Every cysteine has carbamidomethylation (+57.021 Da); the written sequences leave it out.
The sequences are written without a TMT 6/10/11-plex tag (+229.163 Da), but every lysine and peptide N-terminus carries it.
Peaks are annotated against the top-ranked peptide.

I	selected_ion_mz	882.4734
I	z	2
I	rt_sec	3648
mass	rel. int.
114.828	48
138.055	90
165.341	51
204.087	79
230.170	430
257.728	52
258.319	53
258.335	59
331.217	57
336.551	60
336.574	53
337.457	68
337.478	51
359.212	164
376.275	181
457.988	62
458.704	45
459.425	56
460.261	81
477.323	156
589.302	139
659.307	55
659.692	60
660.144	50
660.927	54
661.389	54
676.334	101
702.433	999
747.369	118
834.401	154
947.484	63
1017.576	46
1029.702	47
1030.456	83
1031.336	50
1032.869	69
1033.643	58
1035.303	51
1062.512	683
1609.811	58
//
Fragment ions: 376.275 -> y1 +K, 477.323 -> y2 +T, 702.433 -> y4 +PQ, 1017.576 -> y7 +SLD, 359.212 -> b1 +E, 460.261 -> b2 +T, 589.302 -> b3 +E, 676.334 -> b4 +S, 747.369 -> b5 +A, 834.401 -> b6 +S, 947.484 -> b7 +L, 1062.512 -> b8 +D, 331.217 -> a1, 230.170 -> tag ion
Possible identities:
1. ETESASLDPQTK [0.99]
PTMs: only the fixed ones
Formula: C69[13C]8H128N16[15N]2O28
Monoisotopic mass: 1762.9355 Da
Precursor mass error: -1.8 ppm
Share of listed intensity explained: 69%
Backbone bonds with an ion: 10 of 11
Precursor neutral mass: 1762.932 Da

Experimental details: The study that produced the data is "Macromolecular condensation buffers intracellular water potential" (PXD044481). Species sampled: Mus musculus. Recorded for this sample: material: primary lung fibroblasts; tmt channels: control, hypoosmotic, hyperosmotic, low temperature, high temperature (duplicates) mixed in one run. Enzymatic digestion was performed using trypsin. MS/MS on Q Exactive, fragmentation by HCD.